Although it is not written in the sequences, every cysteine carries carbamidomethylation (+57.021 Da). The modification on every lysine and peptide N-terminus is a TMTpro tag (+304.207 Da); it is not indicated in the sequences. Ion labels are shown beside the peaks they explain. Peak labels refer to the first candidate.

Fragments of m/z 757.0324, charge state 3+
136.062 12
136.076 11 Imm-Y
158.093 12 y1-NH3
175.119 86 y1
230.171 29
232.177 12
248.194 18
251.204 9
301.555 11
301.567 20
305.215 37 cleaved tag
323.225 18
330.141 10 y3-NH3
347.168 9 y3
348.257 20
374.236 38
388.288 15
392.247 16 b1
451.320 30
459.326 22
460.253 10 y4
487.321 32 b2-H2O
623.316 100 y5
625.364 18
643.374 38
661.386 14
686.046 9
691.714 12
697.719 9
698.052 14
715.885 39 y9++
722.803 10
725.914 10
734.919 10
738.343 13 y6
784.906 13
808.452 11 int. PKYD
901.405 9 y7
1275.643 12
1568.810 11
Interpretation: SIS[Phospho]S[Phospho]PKYDYLGDR (uncertain, 60%) / S[Phospho]ISS[Phospho]PKYDYLGDR (outside chance, 35%)
These differ only in where the modification sits.
Source protein: Pleckstrin homology domain-containing family A member 6 (Plekha6, Q7TQG1) | Organism: Mus musculus

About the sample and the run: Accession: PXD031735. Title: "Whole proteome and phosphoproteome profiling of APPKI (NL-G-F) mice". In terms of species, the sample is from Mus musculus. Digestion: trypsin. Mass spectrometer Q Exactive HF, fragmentation HCD.